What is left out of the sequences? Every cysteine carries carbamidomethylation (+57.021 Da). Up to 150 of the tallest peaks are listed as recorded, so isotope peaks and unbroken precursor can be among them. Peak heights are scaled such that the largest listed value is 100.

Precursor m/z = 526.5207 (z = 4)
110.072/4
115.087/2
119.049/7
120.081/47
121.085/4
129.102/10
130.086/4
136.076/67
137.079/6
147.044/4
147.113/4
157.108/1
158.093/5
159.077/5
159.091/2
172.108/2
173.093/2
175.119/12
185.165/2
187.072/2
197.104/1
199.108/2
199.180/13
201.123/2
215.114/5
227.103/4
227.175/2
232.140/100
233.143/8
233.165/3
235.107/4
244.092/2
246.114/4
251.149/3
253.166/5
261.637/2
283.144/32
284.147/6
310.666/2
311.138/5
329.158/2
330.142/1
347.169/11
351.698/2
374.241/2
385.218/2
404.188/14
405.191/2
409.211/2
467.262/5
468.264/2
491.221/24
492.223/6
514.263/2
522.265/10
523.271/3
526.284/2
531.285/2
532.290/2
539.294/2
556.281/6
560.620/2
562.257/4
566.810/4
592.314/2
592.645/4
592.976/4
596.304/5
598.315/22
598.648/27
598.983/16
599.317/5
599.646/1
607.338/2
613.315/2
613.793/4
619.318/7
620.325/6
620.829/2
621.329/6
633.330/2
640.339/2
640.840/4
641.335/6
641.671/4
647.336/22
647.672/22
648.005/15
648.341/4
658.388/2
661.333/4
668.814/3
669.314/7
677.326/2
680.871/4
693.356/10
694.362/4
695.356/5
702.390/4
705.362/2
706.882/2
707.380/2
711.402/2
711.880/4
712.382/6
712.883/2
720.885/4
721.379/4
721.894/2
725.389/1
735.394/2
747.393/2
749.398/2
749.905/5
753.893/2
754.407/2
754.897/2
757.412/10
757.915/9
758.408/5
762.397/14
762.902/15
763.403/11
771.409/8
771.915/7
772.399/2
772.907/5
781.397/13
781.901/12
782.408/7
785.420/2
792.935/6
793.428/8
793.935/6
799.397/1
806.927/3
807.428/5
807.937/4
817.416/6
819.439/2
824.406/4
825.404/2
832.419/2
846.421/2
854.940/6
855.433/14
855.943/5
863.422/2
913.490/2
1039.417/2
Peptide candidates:
- YFIRDEFLRISTASGDGR (prob. 0.99)
Chemical formula: C93H143N27O29
Theoretical neutral mass: 2102.0545 Da
Share of listed intensity explained: 62%
From protein: Guanine nucleotide-binding protein G(s) subunit alpha isoforms short (GNAS, P63092)
Organism: Homo sapiens
Residues the ladder does not order: R4-D5, L8-R9, I10-S11
Interpreted peaks: y1 (175.119); y2 (232.140); y3 (347.169); y4 (404.188); y5 (491.221); y5++ (246.114); y6 (562.257); y9 (863.422); y11++ (566.810); y12++ (640.339); y15+++ (560.620); y16+++ (598.315); y17+++ (647.336); b2 (311.138); b5 (695.356); b11++ (720.885); b12++ (771.409); b13++ (806.927); y1-H2O (157.108); y1-NH3 (158.093); y2-NH3 (215.114); y3-H2O (329.158); y3-NH3 (330.142); b11-H2O++ (711.880); b12-H2O++ (762.397); b12-NH3++ (762.902); a2 (283.144); parent-NH3++++ (522.265); int. AS (159.077); int. TA (173.093); int. IS (201.123); int. IRD (385.218); int. IRDE (514.263); int. FIRD (532.290); imm F (120.081); imm Y (136.076); imm F iso1 (121.085); imm Y iso1 (137.079); y2 iso1 (233.143); a2 iso1 (284.147); y4 iso1 (405.191); y5 iso1 (492.223); y16+++ iso1 (598.648); y16+++ iso2 (598.983); y16+++ iso3 (599.317); y17+++ iso1 (647.672); y17+++ iso2 (648.005); y17+++ iso3 (648.341); b11-H2O++ iso1 (712.382); b11-H2O++ iso2 (712.883); b12-NH3++ iso1 (763.403); b12++ iso1 (771.915); b13++ iso1 (807.428); b13++ iso2 (807.937)

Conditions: Sample organism: Homo sapiens. The enzyme used for digestion was trypsin. Fragmented by HCD.